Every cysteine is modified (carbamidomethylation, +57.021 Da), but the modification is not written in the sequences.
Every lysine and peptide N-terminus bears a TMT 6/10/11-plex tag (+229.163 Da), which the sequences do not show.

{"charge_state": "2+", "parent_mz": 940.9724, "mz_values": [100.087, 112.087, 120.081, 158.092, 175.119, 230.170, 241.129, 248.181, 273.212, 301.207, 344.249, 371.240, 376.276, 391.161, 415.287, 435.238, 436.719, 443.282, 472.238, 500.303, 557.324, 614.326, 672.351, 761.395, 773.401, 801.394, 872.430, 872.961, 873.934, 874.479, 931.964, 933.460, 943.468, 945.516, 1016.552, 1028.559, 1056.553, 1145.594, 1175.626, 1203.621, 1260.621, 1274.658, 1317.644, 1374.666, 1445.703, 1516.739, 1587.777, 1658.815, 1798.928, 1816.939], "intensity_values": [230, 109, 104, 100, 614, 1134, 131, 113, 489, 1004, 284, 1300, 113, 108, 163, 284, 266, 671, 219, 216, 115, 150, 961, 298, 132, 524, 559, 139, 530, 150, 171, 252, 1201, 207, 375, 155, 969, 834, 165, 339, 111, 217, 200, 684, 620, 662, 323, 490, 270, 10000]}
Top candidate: AAAGGDEAAIFAGDLM[Oxidation]R (99%)
PTMs: oxidation on M16; Formula: C77[13C]4H130N21[15N]O27S; Precursor mass error: +0.1 ppm; Cleavages seen: 13 of 16; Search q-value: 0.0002; Protein match: Peptide chain release factor 1 (prfA, P66018); Position in protein: 116-132; Species: Staphylococcus aureus; Residues whose order the peaks leave open: G13-D14, L15-M16
Peak assignments: 175.119 (y1) | 435.238 (y3) | 301.207 (b1) | 443.282 (b3) | 500.303 (b4) | 557.324 (b5) | 672.351 (b6) | 801.394 (b7) | 872.430 (b8) | 943.468 (b9) | 1056.553 (b10) | 1203.621 (b11) | 1274.658 (b12) | 158.092 (y1-NH3) | 371.240 (y3-CH4SO) | 614.326 (y6-CH4SO) | 761.395 (y7-CH4SO) | 874.479 (y8-CH4SO) | 945.516 (y9-CH4SO) | 1016.552 (y10-CH4SO) | 1145.594 (y11-CH4SO) | 1260.621 (y12-CH4SO) | 1317.644 (y13-CH4SO) | 1374.666 (y14-CH4SO) | 1445.703 (y15-CH4SO) | 1516.739 (y16-CH4SO) | 273.212 (a1) | 344.249 (a2) | 415.287 (a3) | 773.401 (a7) | 1028.559 (a10) | 1175.626 (a11) | 931.964 (prec-H2O++) | 391.161 (internal FAGD) | 112.087 (R-NH3 immonium) | 120.081 (F immonium) | 230.170 (intact tag)

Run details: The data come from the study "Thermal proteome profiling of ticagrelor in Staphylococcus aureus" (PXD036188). Sampled organism(s): Staphylococcus aureus. Two-dimensional thermal proteome profiling (temperature and ticagrelor concentration) was used to find proteins whose stability or abundance changes when Staphylococcus aureus lysate or live cells are exposed to the antiplatelet drug ticagrelor. This was part of a study of drug combinations in Gram-positive bacteria, where ticagrelor synergised with cationic antibiotics. Recorded for this sample: tmt mix: ticagrelor doses and temperatures (2D thermal proteome profiling). Enzyme: trypsin. MS instrument: Q Exactive.